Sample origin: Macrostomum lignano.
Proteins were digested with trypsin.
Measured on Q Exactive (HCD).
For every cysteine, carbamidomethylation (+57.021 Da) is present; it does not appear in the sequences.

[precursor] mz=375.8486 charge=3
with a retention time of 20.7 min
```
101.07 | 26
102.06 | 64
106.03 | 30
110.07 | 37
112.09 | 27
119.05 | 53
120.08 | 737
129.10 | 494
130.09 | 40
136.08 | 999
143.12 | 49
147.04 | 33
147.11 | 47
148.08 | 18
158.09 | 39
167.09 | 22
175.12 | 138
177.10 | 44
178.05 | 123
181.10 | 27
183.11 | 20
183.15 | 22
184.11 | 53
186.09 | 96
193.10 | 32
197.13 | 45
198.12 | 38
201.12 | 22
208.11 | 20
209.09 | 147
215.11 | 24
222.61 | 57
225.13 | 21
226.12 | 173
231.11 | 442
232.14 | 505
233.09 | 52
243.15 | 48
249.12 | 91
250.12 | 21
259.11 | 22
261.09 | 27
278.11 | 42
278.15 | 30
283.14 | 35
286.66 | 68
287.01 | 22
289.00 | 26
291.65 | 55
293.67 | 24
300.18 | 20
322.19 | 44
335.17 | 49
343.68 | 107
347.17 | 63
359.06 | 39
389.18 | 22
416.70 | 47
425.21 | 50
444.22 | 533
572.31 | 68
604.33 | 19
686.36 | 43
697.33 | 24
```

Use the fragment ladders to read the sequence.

The precursor, m/z 375.8486 with charge state 3+, has neutral mass 1124.524 Da.

y ladder as read from the C-terminus, with water plus a proton (19.018) as the base:
y1 175.12: +156.10 = R
y2 232.14: +57.02 = G
y3 347.17: +115.03 = D
y4 444.22: +97.05 = P
y5 572.31: +128.09 = K
y6 686.36: +114.05 = N
Remainder from the last y ion to MH+: 439.17 = an unresolved gap

Partial sequence: [439.17]NKPDGR.

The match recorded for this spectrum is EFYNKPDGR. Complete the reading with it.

439.17: EFY, 439.174 by calculation
Its calculated mass is 1124.525 Da, and the precursor gives 1124.524.

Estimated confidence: firm
Fragment ions: 102.06 -> a1, 112.09 -> immonium R-NH3, 120.08 -> immonium F, 136.08 -> immonium Y, 158.09 -> y1-NH3, 175.12 -> y1, 215.11 -> y2-NH3, 222.61 -> y4²⁺, 232.14 -> y2, 243.15 -> internal NK, 249.12 -> a2, 250.12 -> internal YN-CO, 259.11 -> b2-H2O, 278.11 -> internal YN, 278.15 -> y5-NH3²⁺, 286.66 -> y5²⁺, 335.17 -> y6-NH3²⁺, 343.68 -> y6²⁺, 347.17 -> y3, 416.70 -> y7-NH3²⁺, 425.21 -> y7²⁺, 444.22 -> y4, 572.31 -> y5, 686.36 -> y6